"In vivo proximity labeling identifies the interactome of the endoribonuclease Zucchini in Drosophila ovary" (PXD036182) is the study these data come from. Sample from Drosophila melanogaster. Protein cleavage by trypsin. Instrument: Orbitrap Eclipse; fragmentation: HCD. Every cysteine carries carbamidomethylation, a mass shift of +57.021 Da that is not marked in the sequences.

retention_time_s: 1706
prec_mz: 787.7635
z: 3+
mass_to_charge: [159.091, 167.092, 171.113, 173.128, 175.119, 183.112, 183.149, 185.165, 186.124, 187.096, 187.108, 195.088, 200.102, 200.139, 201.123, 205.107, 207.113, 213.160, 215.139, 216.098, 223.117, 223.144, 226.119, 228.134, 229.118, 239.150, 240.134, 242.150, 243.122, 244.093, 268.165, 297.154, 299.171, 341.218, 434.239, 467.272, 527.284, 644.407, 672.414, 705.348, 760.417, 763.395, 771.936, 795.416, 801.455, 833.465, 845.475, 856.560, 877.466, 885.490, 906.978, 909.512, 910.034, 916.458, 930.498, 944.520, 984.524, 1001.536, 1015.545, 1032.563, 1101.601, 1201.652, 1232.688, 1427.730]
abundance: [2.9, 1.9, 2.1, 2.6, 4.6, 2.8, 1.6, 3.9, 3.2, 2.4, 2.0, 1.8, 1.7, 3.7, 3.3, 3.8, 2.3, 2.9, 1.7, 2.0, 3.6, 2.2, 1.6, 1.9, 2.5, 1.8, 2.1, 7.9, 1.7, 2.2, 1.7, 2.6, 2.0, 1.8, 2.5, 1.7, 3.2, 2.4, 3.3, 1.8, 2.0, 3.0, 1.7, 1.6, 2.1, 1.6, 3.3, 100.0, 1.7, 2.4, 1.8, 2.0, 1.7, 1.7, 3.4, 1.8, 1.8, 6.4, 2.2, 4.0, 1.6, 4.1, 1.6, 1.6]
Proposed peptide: ATNWAKLTATASLGVIHRGHEK (high)
PTMs: none; Elemental formula: C104H169N33O30; Monoisotopic mass: 2360.2713 Da; Error: -1.1 ppm; Intensity explained: 8%; Bonds covered: 6 of 21; Protein: 26S proteasome non-ATPase regulatory subunit 1 (Rpn2, Q9V3P6); Location: 411-432; Protein's organism: Drosophila melanogaster; Measured neutral mass: 2360.269 Da; Residues the ladder does not order: A1-A5, L7-A11, S12-L13, G14-I16, H17-G19, H20-K22
What each peak is: imm(W) 159.09; y3++ 207.11; y6 763.40; y16++ 845.48; y17++ 909.51; y9-NH3 1015.55; y9 1032.56; y11 1232.69